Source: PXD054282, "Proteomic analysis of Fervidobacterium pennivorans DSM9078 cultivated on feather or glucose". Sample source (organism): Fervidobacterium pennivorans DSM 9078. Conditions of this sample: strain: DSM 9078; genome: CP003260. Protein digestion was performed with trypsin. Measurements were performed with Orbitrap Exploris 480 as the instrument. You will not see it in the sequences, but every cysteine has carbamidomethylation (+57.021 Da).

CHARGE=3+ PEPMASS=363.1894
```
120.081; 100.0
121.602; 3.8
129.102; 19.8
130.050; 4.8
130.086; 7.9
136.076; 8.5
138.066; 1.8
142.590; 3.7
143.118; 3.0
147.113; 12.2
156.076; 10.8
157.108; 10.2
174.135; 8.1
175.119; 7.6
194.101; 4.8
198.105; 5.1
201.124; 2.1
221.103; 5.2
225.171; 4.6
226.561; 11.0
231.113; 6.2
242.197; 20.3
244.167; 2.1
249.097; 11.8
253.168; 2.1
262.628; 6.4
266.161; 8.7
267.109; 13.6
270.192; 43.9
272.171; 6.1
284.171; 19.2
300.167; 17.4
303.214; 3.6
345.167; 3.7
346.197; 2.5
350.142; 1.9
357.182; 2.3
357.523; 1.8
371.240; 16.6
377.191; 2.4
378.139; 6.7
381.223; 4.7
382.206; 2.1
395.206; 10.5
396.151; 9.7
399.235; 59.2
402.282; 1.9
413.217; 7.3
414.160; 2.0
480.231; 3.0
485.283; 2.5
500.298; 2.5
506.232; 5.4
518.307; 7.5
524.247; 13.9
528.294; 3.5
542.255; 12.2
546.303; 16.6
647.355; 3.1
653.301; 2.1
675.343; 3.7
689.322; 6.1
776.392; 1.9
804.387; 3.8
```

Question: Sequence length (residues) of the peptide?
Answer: Number of residues: 8.

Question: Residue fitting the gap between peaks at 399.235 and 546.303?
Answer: The observed gap, 147.068, agrees with the residue mass of phenylalanine (F), 147.068.

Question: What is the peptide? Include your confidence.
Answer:
  RIEFEEHK [0.99]

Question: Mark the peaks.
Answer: 120.081 [immonium F]; 129.102 [y1-H2O]; 130.086 [y1-NH3]; 142.590 [y2^2]; 147.113 [y1]; 198.105 [y3-H2O^2]; 242.197 [a2]; 249.097 [internal-EH-H2O]; 253.168 [b2-NH3]; 262.628 [y4-H2O^2]; 266.161 [y2-H2O]; 267.109 [internal-EH]; 270.192 [b2]; 284.171 [y2]; 345.167 [y5^2]; 357.182 [precursor-H2O^3]; 371.240 [a3]; 378.139 [internal-EEH-H2O]; 381.223 [b3-H2O]; 382.206 [b3-NH3]; 395.206 [y3-H2O]; 396.151 [internal-EEH]; 399.235 [b3]; 413.217 [y3]; 518.307 [a4]; 524.247 [y4-H2O]; 528.294 [b4-H2O]; 542.255 [y4]; 546.303 [b4]; 647.355 [a5]; 675.343 [b5]; 689.322 [y5]; 776.392 [a6]; 804.387 [b6]

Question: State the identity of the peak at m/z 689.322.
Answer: m/z 689.322, ion y5, the last 5 residues (FEEHK), charge 1+.